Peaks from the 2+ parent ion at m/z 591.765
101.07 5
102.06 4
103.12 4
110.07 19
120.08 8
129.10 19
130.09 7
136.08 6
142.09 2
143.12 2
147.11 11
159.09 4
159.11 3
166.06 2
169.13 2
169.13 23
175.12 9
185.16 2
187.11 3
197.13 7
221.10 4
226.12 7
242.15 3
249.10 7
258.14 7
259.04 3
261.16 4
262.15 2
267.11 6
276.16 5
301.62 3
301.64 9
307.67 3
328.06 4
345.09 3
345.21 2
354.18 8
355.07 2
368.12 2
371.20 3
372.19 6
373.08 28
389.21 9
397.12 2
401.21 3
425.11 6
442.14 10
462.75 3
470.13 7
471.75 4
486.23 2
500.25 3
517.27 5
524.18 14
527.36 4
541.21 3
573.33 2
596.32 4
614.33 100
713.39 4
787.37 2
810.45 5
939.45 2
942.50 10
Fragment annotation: Imm-Q (101.07), y1-H2O (129.10), y1-NH3 (130.09), y1 (147.11), internal PV-CO (169.13), y2-NH3 (187.11), internal PV (197.13), internal PQ (226.12), b2 (259.04), y3 (261.16), y6²⁺ (307.67), a3 (345.09), internal PQQ (354.18), b3-H2O (355.07), y4-H2O (371.20), y4-NH3 (372.19), b3 (373.08), y4 (389.21), a4 (442.14), y9²⁺ (462.75), b4 (470.13), y5-NH3 (500.25), y5 (517.27), y6 (614.33), y7 (713.39), y8 (810.45)
Proposed sequence: C(pyrocam)DNPVPQQGGK (0.75); or other (0.25)

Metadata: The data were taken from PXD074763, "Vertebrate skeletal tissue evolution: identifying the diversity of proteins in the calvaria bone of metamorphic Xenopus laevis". The sample analysed here came from Xenopus laevis. Sample details: material: calvaria bone (frontoparietal); time: stage NF60 (metamorphic tadpole). Protease for the digest: trypsin. Mass spectrometer Q Exactive HF-X, fragmentation HCD.